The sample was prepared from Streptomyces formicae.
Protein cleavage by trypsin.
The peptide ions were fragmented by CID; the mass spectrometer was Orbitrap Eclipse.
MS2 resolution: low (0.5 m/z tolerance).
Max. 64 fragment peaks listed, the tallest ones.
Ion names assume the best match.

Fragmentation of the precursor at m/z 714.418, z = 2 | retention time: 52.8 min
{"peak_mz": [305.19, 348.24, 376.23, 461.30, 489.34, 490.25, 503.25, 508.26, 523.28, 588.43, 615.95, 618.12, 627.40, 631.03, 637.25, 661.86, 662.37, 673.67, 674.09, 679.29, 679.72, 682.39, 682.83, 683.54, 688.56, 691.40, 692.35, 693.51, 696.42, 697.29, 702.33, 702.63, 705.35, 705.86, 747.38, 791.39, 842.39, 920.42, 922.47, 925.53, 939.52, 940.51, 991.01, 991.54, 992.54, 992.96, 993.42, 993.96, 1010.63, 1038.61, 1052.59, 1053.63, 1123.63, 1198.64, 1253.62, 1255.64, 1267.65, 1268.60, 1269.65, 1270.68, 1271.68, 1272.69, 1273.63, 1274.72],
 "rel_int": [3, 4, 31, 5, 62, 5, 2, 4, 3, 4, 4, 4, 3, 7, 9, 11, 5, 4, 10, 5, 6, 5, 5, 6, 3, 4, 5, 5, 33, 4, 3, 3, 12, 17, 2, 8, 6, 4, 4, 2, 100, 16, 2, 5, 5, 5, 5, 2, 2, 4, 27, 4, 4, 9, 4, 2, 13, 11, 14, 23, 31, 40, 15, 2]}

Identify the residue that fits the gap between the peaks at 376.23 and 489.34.
Gap 113.11: leucine or isoleucine (L/I), residue mass 113.08.

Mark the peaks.
348.24 -> a1, 376.23 -> b1, 461.30 -> a2, 489.34 -> b2, 490.25 -> b2 M+1, 503.25 -> y4, 683.54 -> b4, 705.35 -> p-H2O(2+), 842.39 -> y7, 922.47 -> y8-NH3, 925.53 -> b6, 939.52 -> y8, 940.51 -> y8 M+1, 1010.63 -> a7, 1038.61 -> b7, 1052.59 -> y9, 1053.63 -> y9 M+1, 1253.62 -> b9

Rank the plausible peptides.
[TMTpro]-ALPPQNLNTR
Assignment confidence: 99%

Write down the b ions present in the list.
b1, b2, b4, b6, b7 and b9.